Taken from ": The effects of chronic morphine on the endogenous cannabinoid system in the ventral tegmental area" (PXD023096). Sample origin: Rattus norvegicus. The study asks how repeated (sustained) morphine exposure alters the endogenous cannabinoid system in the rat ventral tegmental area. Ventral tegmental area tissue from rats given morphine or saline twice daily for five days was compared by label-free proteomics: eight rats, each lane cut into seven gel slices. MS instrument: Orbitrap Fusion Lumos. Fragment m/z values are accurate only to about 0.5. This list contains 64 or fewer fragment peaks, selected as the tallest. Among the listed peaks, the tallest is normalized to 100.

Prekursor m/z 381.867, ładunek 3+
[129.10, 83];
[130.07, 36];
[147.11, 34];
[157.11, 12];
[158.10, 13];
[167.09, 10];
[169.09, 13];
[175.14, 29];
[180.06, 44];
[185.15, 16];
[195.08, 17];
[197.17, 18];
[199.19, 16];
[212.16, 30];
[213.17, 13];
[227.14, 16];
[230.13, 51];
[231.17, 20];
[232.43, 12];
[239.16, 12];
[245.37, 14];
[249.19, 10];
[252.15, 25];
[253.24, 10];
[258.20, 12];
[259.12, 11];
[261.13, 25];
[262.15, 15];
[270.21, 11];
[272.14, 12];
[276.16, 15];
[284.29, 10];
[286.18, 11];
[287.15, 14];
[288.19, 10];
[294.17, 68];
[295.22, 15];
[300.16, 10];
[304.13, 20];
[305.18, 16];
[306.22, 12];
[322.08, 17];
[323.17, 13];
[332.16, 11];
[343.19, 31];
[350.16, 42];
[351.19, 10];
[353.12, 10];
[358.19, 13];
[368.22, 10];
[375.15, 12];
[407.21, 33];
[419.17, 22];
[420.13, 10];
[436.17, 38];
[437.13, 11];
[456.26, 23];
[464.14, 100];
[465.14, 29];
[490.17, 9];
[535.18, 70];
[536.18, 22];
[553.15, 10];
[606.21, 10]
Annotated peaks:
ion	m/z
y1	147.11
y2	294.17
y3	407.21
b3	368.22
b5	553.15
y1-18	129.10
b3-18	350.16
b3-18 M+1	351.19
Proposed peptide: ETHNAAIIM(+15.99)K [secure, 99%]
Elemental formula: C48H82N14O16S
Intensity explained: 21%
Bonds covered: 5 of 9
From protein: Glia maturation factor beta (Gmfb, Q63228)
Measured neutral mass: 1142.579 Da
Residues the ladder does not order: E1-H3, N4-A5, A6-I7